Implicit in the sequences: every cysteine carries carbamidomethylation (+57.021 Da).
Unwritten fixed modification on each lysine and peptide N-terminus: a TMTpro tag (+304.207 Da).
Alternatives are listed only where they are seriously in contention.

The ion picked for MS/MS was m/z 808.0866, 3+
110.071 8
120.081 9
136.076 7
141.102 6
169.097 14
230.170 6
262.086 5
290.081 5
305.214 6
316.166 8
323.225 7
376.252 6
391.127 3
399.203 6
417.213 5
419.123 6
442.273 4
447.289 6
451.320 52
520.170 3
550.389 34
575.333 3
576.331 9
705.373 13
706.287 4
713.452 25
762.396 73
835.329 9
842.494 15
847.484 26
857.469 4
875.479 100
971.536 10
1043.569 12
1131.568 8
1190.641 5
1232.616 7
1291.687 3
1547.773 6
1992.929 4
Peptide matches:
1. AAEEGIPAFTCEEYVK, probability 99%
Modified residues: only the fixed ones
Chemical formula: C96[13C]14H170N20[15N]4O34S
Precursor mass error: -0.1 ppm
Share of listed intensity explained: 91%
Cleavages seen: 14 of 15
Protein match: DIS3 homolog, exosome endoribonuclease and 3'-5' exoribonuclease (Dis3, F7EPZ4)
Position in protein: 252-267
Species: Rattus norvegicus
Fragment annotation: 120.081 immonium F, 136.076 immonium Y, 141.102 internal PA-CO, 169.097 internal PA, 262.086 internal TC, 290.081 internal CE, 305.214 tag ion, 316.166 internal PAF, 376.252 b1, 391.127 internal TCE, 417.213 internal PAFT, 419.123 internal CEE, 447.289 b2, 451.320 y1, 520.170 internal TCEE, 550.389 y2, 576.331 b3, 705.373 b4, 706.287 internal PAFTCE, 713.452 y3, 762.396 b5, 842.494 y4, 847.484 a6, 857.469 b6-H2O, 875.479 b6, 971.536 y5, 1043.569 b8, 1131.568 y6, 1190.641 b9, 1232.616 y7, 1291.687 b10, 1547.773 y10

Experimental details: Sample source (organism): Rattus norvegicus. Conditions of this sample: material: hippocampus; time: young adult (8 weeks old at start); tmt mix: ethanol gavage and water gavage rats; fraction: 16. The sample was digested using trypsin. Measurements were performed with Q Exactive HF as the instrument.